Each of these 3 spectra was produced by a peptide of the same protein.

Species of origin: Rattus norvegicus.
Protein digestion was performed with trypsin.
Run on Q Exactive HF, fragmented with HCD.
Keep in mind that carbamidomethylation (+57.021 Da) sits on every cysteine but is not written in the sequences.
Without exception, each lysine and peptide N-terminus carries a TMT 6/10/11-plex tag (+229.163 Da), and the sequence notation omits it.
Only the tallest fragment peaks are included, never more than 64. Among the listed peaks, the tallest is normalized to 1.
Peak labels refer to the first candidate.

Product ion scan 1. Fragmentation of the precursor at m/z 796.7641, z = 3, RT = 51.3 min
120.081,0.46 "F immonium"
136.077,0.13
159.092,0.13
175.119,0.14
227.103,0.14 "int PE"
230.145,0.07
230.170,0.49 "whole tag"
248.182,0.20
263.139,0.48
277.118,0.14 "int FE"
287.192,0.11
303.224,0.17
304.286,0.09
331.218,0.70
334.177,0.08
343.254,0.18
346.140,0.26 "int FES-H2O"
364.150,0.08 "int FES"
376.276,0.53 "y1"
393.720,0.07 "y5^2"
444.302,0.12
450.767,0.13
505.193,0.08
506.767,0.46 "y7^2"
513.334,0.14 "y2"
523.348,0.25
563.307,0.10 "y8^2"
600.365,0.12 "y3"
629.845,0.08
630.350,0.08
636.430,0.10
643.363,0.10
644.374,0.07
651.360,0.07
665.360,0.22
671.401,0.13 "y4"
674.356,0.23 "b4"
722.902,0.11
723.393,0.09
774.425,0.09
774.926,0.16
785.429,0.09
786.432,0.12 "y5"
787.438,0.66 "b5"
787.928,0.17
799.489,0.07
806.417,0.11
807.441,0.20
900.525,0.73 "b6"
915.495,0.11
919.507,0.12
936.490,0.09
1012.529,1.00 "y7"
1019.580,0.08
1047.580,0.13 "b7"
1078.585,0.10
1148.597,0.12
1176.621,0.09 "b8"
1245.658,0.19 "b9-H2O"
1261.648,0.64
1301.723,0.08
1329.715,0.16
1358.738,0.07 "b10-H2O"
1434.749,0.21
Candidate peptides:
1. SLEDLIFESLPEDASHK (confidence 98%)

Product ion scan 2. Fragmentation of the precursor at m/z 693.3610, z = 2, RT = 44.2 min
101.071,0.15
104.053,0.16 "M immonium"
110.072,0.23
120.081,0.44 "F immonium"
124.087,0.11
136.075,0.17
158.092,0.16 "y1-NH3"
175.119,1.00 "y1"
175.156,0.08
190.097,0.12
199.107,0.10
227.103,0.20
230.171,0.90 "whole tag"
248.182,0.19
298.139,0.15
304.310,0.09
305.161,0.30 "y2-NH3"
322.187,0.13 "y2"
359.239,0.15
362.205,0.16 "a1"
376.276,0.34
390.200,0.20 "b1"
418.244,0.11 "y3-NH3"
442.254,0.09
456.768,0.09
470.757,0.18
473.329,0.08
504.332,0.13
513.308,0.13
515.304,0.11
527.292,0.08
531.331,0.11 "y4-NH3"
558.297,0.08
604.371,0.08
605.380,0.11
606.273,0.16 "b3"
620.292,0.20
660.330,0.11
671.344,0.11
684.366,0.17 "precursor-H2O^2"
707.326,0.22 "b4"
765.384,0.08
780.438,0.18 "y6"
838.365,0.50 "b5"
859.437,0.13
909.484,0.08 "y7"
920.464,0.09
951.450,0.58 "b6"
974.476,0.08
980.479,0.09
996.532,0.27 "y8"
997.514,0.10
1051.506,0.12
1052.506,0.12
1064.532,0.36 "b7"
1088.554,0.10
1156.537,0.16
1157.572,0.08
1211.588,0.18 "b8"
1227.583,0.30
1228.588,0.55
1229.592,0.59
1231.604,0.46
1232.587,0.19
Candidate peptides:
1. CSETMLLFR (confidence 99%)

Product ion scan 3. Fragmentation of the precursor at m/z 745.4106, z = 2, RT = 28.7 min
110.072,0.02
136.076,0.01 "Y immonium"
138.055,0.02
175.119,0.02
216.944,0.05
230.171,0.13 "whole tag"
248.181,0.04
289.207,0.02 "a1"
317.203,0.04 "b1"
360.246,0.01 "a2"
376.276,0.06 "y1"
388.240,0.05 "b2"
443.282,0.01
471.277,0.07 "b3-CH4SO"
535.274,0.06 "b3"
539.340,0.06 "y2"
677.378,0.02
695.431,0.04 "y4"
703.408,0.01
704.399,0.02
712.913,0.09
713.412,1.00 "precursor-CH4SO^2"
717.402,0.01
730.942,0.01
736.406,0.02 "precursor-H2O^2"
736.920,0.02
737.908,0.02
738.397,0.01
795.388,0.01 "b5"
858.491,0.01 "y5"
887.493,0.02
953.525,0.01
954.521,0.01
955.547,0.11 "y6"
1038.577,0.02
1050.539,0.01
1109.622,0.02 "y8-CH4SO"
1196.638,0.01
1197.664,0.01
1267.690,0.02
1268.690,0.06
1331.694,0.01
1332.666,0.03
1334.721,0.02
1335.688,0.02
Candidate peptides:
1. SAM[+15.9949]PYGVYK (confidence 99%)

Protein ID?
Arginyl-tRNA--protein transferase 1 (Ate1, A0A8I6AL43).

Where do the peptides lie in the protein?
SLEDLIFESLPEDASHK (255-271), SAMPYGVYK (523-531), CSETMLLFR (554-562).

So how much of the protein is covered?
Coverage: 35 of 563 residues, 6%.